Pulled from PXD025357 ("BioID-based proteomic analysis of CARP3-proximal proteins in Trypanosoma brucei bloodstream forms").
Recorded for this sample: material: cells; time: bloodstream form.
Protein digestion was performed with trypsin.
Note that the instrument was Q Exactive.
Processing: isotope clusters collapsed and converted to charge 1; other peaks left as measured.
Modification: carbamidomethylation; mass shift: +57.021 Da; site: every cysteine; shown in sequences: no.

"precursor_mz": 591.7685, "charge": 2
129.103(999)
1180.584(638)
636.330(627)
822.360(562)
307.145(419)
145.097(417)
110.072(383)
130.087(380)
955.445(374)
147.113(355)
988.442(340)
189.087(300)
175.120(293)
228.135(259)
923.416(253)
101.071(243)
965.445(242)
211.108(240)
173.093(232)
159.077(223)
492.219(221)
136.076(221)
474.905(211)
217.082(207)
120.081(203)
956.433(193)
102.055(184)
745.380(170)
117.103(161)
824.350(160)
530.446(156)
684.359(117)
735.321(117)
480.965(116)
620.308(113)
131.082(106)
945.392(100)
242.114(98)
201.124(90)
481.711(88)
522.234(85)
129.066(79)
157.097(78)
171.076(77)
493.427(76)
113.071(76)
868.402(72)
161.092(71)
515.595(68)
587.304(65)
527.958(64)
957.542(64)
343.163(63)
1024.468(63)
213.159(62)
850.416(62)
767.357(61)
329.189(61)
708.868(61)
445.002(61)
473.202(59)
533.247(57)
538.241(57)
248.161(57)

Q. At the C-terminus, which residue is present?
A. K (lysine).

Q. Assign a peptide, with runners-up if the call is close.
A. ASTTSDEAICK, 99%

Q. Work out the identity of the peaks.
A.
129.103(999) y1-H2O
1180.584(638) unassigned
636.330(627) unassigned
822.360(562) y7
307.145(419) y2
145.097(417) unassigned
110.072(383) unassigned
130.087(380) y1-NH3
955.445(374) unassigned
147.113(355) y1
988.442(340) unassigned
189.087(300) unassigned
175.120(293) unassigned
228.135(259) unassigned
923.416(253) y8
101.071(243) unassigned
965.445(242) unassigned
211.108(240) unassigned
173.093(232) unassigned
159.077(223) b2
492.219(221) unassigned
136.076(221) unassigned
474.905(211) unassigned
217.082(207) unassigned
120.081(203) unassigned
956.433(193) unassigned
102.055(184) E immonium
745.380(170) unassigned
117.103(161) unassigned
824.350(160) unassigned
530.446(156) unassigned
684.359(117) unassigned
735.321(117) unassigned
480.965(116) unassigned
620.308(113) y5
131.082(106) a2
945.392(100) unassigned
242.114(98) b3-H2O
201.124(90) unassigned
481.711(88) unassigned
522.234(85) unassigned
129.066(79) unassigned
157.097(78) unassigned
171.076(77) unassigned
493.427(76) unassigned
113.071(76) unassigned
868.402(72) unassigned
161.092(71) unassigned
515.595(68) unassigned
587.304(65) unassigned
527.958(64) unassigned
957.542(64) unassigned
343.163(63) b4-H2O
1024.468(63) y9
213.159(62) unassigned
850.416(62) unassigned
767.357(61) unassigned
329.189(61) unassigned
708.868(61) unassigned
445.002(61) unassigned
473.202(59) unassigned
533.247(57) unassigned
538.241(57) unassigned
248.161(57) unassigned